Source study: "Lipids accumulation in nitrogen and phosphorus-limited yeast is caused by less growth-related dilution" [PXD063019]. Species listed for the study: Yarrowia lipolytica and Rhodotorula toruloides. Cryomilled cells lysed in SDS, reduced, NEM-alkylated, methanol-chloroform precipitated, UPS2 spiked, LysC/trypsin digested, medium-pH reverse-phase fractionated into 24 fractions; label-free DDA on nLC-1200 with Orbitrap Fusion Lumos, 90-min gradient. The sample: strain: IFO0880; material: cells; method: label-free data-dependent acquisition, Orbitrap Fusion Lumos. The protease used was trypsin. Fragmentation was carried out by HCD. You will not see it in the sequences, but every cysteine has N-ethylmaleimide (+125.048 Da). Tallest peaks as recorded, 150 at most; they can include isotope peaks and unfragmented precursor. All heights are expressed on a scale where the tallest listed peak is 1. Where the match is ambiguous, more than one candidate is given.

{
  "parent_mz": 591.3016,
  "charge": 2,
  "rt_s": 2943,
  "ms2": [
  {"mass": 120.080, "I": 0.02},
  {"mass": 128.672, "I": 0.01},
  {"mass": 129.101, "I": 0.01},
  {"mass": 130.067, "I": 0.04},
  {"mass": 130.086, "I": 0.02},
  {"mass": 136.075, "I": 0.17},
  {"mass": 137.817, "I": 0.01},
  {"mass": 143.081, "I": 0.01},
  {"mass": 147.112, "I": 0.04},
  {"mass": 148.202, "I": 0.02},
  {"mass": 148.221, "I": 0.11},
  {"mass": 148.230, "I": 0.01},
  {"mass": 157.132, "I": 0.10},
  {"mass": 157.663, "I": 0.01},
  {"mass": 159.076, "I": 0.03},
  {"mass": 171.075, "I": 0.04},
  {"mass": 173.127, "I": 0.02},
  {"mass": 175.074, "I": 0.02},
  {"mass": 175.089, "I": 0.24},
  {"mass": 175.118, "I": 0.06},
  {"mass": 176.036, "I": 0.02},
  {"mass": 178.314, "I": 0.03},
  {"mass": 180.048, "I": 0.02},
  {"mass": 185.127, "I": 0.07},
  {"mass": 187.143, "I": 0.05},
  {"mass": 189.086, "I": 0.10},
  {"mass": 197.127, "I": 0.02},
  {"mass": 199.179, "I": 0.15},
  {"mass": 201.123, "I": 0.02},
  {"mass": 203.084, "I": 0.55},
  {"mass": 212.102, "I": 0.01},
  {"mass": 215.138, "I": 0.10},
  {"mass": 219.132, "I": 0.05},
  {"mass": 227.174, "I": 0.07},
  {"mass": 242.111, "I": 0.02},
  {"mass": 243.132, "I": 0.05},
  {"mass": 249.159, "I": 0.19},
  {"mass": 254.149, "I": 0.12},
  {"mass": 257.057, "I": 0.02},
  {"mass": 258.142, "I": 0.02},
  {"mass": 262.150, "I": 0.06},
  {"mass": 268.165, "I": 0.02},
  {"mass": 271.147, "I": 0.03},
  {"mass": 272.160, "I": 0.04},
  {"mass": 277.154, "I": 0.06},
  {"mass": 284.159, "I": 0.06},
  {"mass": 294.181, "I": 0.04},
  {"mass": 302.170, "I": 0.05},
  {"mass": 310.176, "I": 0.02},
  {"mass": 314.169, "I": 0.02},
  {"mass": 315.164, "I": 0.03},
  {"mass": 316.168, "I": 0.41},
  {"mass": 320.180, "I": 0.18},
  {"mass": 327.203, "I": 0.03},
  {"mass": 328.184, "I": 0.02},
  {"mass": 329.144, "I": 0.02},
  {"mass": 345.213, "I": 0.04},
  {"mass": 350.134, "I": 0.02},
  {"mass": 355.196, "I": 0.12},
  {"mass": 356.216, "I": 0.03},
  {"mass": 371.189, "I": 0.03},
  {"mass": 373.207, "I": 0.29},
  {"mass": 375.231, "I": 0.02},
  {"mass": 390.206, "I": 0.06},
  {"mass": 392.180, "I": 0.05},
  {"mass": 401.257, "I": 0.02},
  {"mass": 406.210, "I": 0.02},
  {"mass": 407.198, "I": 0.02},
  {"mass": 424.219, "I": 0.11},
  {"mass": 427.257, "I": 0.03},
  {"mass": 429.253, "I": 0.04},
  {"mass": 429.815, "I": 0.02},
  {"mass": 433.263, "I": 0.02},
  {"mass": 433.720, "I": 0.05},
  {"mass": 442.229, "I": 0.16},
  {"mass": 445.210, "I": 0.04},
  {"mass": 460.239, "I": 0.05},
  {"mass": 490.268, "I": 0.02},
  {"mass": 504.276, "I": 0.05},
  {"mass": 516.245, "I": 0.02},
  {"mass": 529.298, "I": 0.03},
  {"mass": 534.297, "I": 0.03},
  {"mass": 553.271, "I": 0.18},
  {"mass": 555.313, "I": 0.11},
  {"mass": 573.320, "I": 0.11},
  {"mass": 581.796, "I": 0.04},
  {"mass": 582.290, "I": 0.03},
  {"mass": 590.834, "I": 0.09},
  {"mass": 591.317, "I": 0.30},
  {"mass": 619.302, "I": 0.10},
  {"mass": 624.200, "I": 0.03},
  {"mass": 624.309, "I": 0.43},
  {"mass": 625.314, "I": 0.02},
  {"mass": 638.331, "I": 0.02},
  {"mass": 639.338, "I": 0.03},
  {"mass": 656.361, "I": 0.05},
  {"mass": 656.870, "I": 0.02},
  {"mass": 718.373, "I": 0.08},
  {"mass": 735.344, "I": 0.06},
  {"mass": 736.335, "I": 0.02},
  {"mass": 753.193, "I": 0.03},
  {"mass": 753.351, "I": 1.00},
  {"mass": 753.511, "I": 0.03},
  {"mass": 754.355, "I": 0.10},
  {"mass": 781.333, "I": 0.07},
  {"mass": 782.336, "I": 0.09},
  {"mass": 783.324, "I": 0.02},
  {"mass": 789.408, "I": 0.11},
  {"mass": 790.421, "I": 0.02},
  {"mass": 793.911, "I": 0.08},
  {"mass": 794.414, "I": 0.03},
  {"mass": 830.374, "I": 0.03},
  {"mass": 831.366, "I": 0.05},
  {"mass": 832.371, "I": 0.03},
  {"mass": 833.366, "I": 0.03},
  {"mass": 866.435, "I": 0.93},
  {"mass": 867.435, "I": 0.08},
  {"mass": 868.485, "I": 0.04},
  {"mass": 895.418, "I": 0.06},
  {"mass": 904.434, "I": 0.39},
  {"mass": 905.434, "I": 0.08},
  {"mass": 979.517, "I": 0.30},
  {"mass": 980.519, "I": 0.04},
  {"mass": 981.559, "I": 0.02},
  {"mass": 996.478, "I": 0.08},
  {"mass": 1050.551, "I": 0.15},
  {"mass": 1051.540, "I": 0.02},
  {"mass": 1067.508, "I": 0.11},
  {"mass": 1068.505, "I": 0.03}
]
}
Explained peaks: 136.075 is Y immonium | 157.132 is int AI-28 | 175.089 is a2 | 175.118 is y1 | 185.127 is int AI | 199.179 is int II-28 | 203.084 is b2 | 215.138 is int IE-28 | 227.174 is int II | 243.132 is int IE | 262.150 is y2 | 314.169 is int IEA | 316.168 is b3 | 356.216 is int IIE | 390.206 is y3 | 401.257 is a4 | 427.257 is int AIIE | 429.253 is b4 | 433.720 is y7^2 | 490.268 is y8^2 | 553.271 is y4 | 582.290 is parent-18^2 | 624.309 is y5 | 625.314 is y5 isotope | 735.344 is y6-18 | 753.351 is y6 | 754.355 is y6 isotope | 866.435 is y7 | 867.435 is y7 isotope | 979.517 is y8 | 980.519 is y8 isotope | 1050.551 is y9
Candidates, best first:
1. MAIIEAYQSR (confidence 99%)
Monoisotopic mass: 1180.5910 Da | Precursor error: -2.0 ppm | Share of listed intensity explained: 51% | Order not shown by the fragments: none